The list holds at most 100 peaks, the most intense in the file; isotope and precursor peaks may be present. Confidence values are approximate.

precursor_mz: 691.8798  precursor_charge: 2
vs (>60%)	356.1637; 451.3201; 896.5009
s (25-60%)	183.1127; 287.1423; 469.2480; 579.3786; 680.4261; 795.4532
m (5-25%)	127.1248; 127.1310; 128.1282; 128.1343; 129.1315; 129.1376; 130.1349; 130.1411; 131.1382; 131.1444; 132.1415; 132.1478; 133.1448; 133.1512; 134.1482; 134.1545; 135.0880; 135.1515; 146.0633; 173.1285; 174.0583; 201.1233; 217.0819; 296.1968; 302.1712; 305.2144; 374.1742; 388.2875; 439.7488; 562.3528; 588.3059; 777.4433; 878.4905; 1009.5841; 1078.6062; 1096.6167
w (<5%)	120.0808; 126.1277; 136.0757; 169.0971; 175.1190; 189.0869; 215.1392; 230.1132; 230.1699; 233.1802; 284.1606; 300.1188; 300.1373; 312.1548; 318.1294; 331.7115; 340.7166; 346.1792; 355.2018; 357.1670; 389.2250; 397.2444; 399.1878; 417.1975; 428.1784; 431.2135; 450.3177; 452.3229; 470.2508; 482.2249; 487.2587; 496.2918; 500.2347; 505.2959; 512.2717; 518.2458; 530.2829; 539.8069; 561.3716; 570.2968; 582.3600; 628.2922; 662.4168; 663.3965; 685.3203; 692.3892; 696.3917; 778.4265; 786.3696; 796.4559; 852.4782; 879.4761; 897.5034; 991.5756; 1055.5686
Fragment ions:
451.3201 y1
579.3786 y2
680.4261 y3
795.4532 y4
896.5009 y5
1009.5841 y6
505.2959 y6++
1096.6167 y7
174.0583 b1
287.1423 b2
374.1742 b3
487.2587 b4
588.3059 b5
561.3716 y2-H2O
562.3528 y2-NH3
662.4168 y3-H2O
663.3965 y3-NH3
777.4433 y4-H2O
778.4265 y4-NH3
389.2250 y4-H2O++
878.4905 y5-H2O
879.4761 y5-NH3
439.7488 y5-H2O++
991.5756 y6-H2O
496.2918 y6-H2O++
1078.6062 y7-H2O
539.8069 y7-H2O++
356.1637 b3-H2O
469.2480 b4-H2O
570.2968 b5-H2O
685.3203 b6-H2O
786.3696 b7-H2O
146.0633 a1
346.1792 a3
173.1285 internal IS-CO
183.1127 internal IS-H2O
189.0869 internal TD-CO
201.1233 internal IS
215.1392 internal LT
217.0819 internal TD
230.1132 internal TQ
284.1606 internal SLT-H2O
300.1188 internal TDT-H2O
302.1712 internal SLT
318.1294 internal TDT
417.1975 internal SLTD
431.2135 internal LTDT
305.2144 cleaved tag
126.1277 reporter
127.1248 reporter
127.1310 reporter
128.1282 reporter
128.1343 reporter
129.1315 reporter
129.1376 reporter
130.1349 reporter
130.1411 reporter
131.1382 reporter
131.1444 reporter
132.1415 reporter
132.1478 reporter
133.1448 reporter
133.1512 reporter
134.1482 reporter
134.1545 reporter
135.1515 reporter
357.1670 b3-H2O iso1
452.3229 y1 iso1
470.2508 b4-H2O iso1
796.4559 y4 iso1
897.5034 y5 iso1
Best candidate: [Acetyl]-MISLTDTQK[TMTpro] (high, 99%)
Modifications: acetylation on the N-terminus and a TMTpro tag on K9 | Elemental formula: C53[13C]7H104N12[15N]2O20S | Theoretical neutral mass: 1381.7448 Da | Bonds covered: 8 of 8 | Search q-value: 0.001 | Protein: Vesicle transport protein GOT1B (Golt1b, Q9CR60) | Protein positions: 1-9 | Observed mass: 1381.745 Da | Order taken from the database: none

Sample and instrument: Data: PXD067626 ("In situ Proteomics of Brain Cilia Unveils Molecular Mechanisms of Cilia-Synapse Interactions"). The material is from Mus musculus. Sample conditions: extract: streptavidin-enriched biotinylated proteins; fraction: fraction 4. Protein digestion was performed with trypsin. The data were collected using HCD fragmentation.